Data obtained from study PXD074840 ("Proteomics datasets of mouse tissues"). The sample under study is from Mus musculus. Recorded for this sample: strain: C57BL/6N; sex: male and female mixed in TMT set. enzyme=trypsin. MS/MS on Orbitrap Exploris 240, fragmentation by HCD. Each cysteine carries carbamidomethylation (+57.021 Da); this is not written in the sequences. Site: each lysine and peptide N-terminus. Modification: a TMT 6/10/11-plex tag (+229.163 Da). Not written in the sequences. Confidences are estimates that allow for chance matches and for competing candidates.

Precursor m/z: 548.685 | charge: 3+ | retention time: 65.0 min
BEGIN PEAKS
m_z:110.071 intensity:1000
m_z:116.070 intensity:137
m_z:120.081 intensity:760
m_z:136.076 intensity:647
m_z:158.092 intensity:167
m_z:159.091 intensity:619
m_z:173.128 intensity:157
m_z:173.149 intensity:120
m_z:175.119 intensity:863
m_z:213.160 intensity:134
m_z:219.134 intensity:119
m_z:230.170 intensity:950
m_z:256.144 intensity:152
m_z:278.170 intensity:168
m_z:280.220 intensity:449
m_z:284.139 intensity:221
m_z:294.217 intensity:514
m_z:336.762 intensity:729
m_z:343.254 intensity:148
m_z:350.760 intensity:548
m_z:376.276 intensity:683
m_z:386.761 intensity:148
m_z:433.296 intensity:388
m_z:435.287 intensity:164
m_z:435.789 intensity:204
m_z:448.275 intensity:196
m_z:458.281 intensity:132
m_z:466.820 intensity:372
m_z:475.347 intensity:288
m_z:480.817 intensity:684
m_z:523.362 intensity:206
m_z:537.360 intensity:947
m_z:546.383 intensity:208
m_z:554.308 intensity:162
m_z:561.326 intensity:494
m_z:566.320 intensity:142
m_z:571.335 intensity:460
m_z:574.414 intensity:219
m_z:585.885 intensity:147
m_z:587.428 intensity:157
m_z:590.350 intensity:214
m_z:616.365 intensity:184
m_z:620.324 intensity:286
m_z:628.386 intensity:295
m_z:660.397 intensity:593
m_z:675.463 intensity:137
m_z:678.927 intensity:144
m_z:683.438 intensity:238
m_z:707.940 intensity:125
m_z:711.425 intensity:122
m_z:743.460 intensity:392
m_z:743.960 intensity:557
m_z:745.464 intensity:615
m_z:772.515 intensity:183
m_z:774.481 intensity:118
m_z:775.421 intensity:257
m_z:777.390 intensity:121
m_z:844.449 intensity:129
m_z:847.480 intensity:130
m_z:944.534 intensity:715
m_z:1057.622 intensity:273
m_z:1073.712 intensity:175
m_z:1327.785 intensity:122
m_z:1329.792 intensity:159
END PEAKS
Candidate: KLPYLPWIR (prob. 99%)
Modifications: only the fixed ones; Chemical formula: C76[13C]8H132N16[15N]2O15; Matched intensity: 39%; Bonds covered: 8 of 8
Marked peaks: y1 = 175.119; y4 = 571.335; y6 = 847.480; y7 = 944.534; y8 = 1057.622; b1 = 587.428; b1^2+ = 294.217; b2^2+ = 350.760; b4^2+ = 480.817; b5 = 1073.712; b5^2+ = 537.360; b6^2+ = 585.885; b7^2+ = 678.927; y1-NH3 = 158.092; y4-NH3 = 554.308; imm(Y) = 136.076; imm(W) = 159.091; cleaved tag = 230.170